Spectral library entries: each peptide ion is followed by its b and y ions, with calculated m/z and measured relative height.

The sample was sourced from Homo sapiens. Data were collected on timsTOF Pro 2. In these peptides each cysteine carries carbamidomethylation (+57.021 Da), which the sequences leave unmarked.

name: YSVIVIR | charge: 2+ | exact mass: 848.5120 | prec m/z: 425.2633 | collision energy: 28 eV
idx | Peak m/z | I(rel) | ion
1 | 288.203 | 0.81 | y2
2 | 350.171 | 0.50 | b3
3 | 387.271 | 0.59 | y3
4 | 463.255 | 0.77 | b4
5 | 500.355 | 0.95 | y4
6 | 599.424 | 1.00 | y5
7 | 686.456 | 0.83 | y6
END

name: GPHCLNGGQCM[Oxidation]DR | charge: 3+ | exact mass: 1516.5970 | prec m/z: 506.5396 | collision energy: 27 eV
idx | Peak m/z | I(rel) | ion
1 | 290.146 | 0.31 | y2
2 | 292.140 | 0.50 | b3
3 | 391.650 | 1.00 | y6^2
4 | 437.181 | 0.33 | y3
5 | 565.255 | 0.51 | b5
6 | 597.212 | 0.97 | y4
7 | 793.341 | 0.39 | b8
8 | 839.313 | 0.37 | y7
END

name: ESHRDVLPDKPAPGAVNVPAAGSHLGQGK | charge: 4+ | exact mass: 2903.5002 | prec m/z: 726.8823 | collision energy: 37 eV
idx | Peak m/z | I(rel) | ion
1 | 354.141 | 0.68 | b3
2 | 389.214 | 0.40 | y4
3 | 392.209 | 0.40 | y8^2
4 | 419.214 | 0.70 | b7^2
5 | 427.728 | 0.15 | y9^2
6 | 511.773 | 0.41 | y11^2
7 | 561.307 | 0.32 | y12^2
8 | 589.302 | 0.13 | b10^2
9 | 639.357 | 0.20 | y6
10 | 667.862 | 0.41 | y14^2
11 | 673.347 | 1.00 | b12^2
12 | 724.337 | 0.20 | b6
13 | 726.389 | 0.52 | y7
14 | 750.384 | 0.25 | b14^2
15 | 780.418 | 0.35 | y17^2
16 | 783.411 | 0.43 | y8
17 | 835.436 | 0.33 | b16^2
18 | 837.421 | 0.30 | b7
19 | 854.448 | 0.20 | y9
20 | 864.463 | 0.45 | y19^2
21 | 892.458 | 0.43 | b17^2
22 | 925.485 | 0.42 | y10
23 | 928.510 | 0.49 | y20^2
24 | 941.992 | 0.40 | b18^2
25 | 1022.538 | 0.27 | y11
26 | 1049.501 | 0.10 | b9
27 | 1061.556 | 0.29 | b21^2
28 | 1140.627 | 0.18 | y24^2
29 | 1177.596 | 0.18 | b10
30 | 1235.649 | 0.32 | y13
31 | 1345.686 | 0.23 | b12
END

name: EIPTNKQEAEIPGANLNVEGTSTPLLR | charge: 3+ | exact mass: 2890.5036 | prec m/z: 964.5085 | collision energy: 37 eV
idx | Peak m/z | I(rel) | ion
1 | 401.287 | 0.55 | y3
2 | 498.340 | 0.76 | y4
3 | 593.825 | 0.25 | y11^2
4 | 599.388 | 0.56 | y5
5 | 627.322 | 1.00 | b11^2
6 | 686.420 | 0.69 | y6
7 | 742.907 | 0.51 | y14^2
8 | 811.431 | 0.62 | b7
9 | 819.944 | 0.96 | y16^2
10 | 844.489 | 0.14 | y8
11 | 853.441 | 0.49 | b16^2
12 | 876.486 | 0.63 | y17^2
13 | 910.463 | 0.36 | b17^2
14 | 959.997 | 0.48 | b18^2
15 | 973.531 | 0.58 | y9
16 | 1011.511 | 0.25 | b9
17 | 1024.518 | 0.59 | b19^2
18 | 1072.600 | 0.36 | y10
19 | 1105.077 | 0.44 | y21^2
20 | 1140.553 | 0.44 | b10
21 | 1186.643 | 0.06 | y11
22 | 1197.593 | 0.63 | b23^2
23 | 1253.637 | 0.38 | b11
24 | 1299.727 | 0.16 | y12
END

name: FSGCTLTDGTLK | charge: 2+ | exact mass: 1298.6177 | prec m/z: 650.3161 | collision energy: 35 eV
idx | Peak m/z | I(rel) | ion
1 | 292.129 | 0.49 | b3
2 | 533.293 | 0.93 | y5
3 | 634.341 | 0.34 | y6
4 | 747.425 | 1.00 | y7
5 | 848.472 | 0.50 | y8
6 | 939.388 | 0.73 | b9
7 | 1065.525 | 0.69 | y10
8 | 1152.557 | 0.94 | y11
END

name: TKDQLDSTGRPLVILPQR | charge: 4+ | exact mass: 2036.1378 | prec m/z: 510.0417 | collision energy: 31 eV
idx | Peak m/z | I(rel) | ion
1 | 200.619 | 0.63 | y3^2
2 | 230.150 | 0.56 | b2
3 | 303.178 | 0.54 | y2
4 | 345.177 | 0.54 | b3
5 | 400.230 | 0.99 | y3
6 | 513.314 | 1.00 | y4
7 | 574.867 | 0.63 | y10^2
8 | 586.320 | 0.50 | b5
9 | 625.391 | 0.52 | y11^2
10 | 626.398 | 0.46 | y5
11 | 656.846 | 0.78 | b12^2
12 | 668.907 | 0.95 | y12^2
13 | 701.346 | 0.53 | b6
14 | 706.381 | 0.55 | b13^2
15 | 726.420 | 0.74 | y13^2
16 | 762.923 | 0.75 | b14^2
17 | 788.378 | 0.36 | b7
18 | 819.465 | 0.16 | b15^2
19 | 838.551 | 0.43 | y7
20 | 935.604 | 0.10 | y8
END

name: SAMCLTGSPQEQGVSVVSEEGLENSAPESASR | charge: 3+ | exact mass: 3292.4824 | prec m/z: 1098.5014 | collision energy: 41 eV
idx | Peak m/z | I(rel) | ion
1 | 420.220 | 0.41 | y4
2 | 450.148 | 0.21 | b4
3 | 563.232 | 0.20 | b5
4 | 609.291 | 0.40 | y12^2
5 | 646.315 | 1.00 | y6
6 | 664.279 | 0.59 | b6
7 | 717.353 | 0.23 | y7
8 | 721.301 | 0.22 | b7
9 | 781.850 | 0.25 | y15^2
10 | 804.385 | 0.07 | y8
11 | 808.333 | 0.17 | b8
12 | 831.384 | 0.04 | y16^2
13 | 918.428 | 0.17 | y9
14 | 924.435 | 0.29 | y18^2
15 | 1047.470 | 0.19 | y10
16 | 1160.554 | 0.05 | y11
17 | 1162.487 | 0.23 | b11
18 | 1217.576 | 0.07 | y12
19 | 1243.586 | 0.17 | y24^2
20 | 1315.612 | 0.22 | y26^2
21 | 1346.618 | 0.15 | y13
22 | 1446.635 | 0.18 | b14
23 | 1632.736 | 0.13 | b16
END

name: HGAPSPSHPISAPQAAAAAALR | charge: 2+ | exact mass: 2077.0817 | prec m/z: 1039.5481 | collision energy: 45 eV
idx | Peak m/z | I(rel) | ion
1 | 450.210 | 1.00 | b5
2 | 634.294 | 0.42 | b7
3 | 771.353 | 0.54 | b8
4 | 1097.606 | 0.06 | y12
5 | 1307.743 | 0.47 | y14
END

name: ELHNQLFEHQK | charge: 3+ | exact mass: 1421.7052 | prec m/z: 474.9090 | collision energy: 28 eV
idx | Peak m/z | I(rel) | ion
1 | 344.674 | 1.00 | y5^2
2 | 380.193 | 0.86 | b3
3 | 412.230 | 0.80 | y3
4 | 494.236 | 0.34 | b4
5 | 541.273 | 0.90 | y4
6 | 590.797 | 0.66 | y9^2
7 | 622.294 | 0.83 | b5
8 | 647.339 | 0.43 | y10^2
9 | 688.341 | 0.29 | y5
10 | 735.378 | 0.44 | b6
11 | 1011.489 | 0.15 | b8
END

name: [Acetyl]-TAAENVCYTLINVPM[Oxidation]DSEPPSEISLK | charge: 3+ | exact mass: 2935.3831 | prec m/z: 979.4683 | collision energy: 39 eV
idx | Peak m/z | I(rel) | ion
1 | 286.140 | 0.45 | b3
2 | 415.182 | 0.89 | b4
3 | 435.750 | 0.67 | y8^2
4 | 460.313 | 0.82 | y4
5 | 529.225 | 0.64 | b5
6 | 628.294 | 0.38 | b6
7 | 723.345 | 0.53 | y13^2
8 | 788.324 | 0.40 | b7
9 | 829.901 | 0.68 | y15^2
10 | 870.493 | 1.00 | y8
11 | 951.388 | 0.40 | b8
12 | 999.536 | 0.39 | y9
13 | 1052.435 | 0.41 | b9
14 | 1086.568 | 0.36 | y10
15 | 1155.056 | 0.31 | y20^2
16 | 1445.683 | 0.53 | y13
17 | 1491.715 | 0.18 | b13
END

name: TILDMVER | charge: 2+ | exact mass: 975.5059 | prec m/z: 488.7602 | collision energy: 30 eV
idx | Peak m/z | I(rel) | ion
1 | 215.139 | 0.33 | b2
2 | 403.230 | 0.29 | y3
3 | 534.270 | 0.03 | y4
4 | 649.297 | 0.76 | y5
5 | 762.381 | 1.00 | y6
END

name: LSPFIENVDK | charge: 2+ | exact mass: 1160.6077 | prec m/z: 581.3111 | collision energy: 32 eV
idx | Peak m/z | I(rel) | ion
1 | 262.140 | 0.27 | y2
2 | 445.245 | 0.13 | b4
3 | 475.251 | 0.88 | y4
4 | 604.294 | 1.00 | y5
5 | 717.378 | 0.83 | y6
6 | 864.446 | 0.66 | y7
7 | 961.499 | 0.73 | y8
8 | 1048.531 | 0.21 | y9
END

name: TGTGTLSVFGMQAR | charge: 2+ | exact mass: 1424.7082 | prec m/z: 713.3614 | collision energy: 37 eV
idx | Peak m/z | I(rel) | ion
1 | 317.146 | 0.28 | b4
2 | 418.193 | 0.29 | b5
3 | 505.255 | 0.33 | y4
4 | 531.277 | 0.21 | b6
5 | 562.277 | 0.80 | y5
6 | 618.309 | 0.39 | b7
7 | 709.345 | 0.63 | y6
8 | 717.378 | 0.25 | b8
9 | 808.413 | 0.20 | y7
10 | 864.446 | 0.15 | b9
11 | 895.445 | 1.00 | y8
12 | 1008.530 | 0.03 | y9
13 | 1052.508 | 0.17 | b11
14 | 1109.577 | 0.12 | y10
15 | 1166.599 | 0.26 | y11
END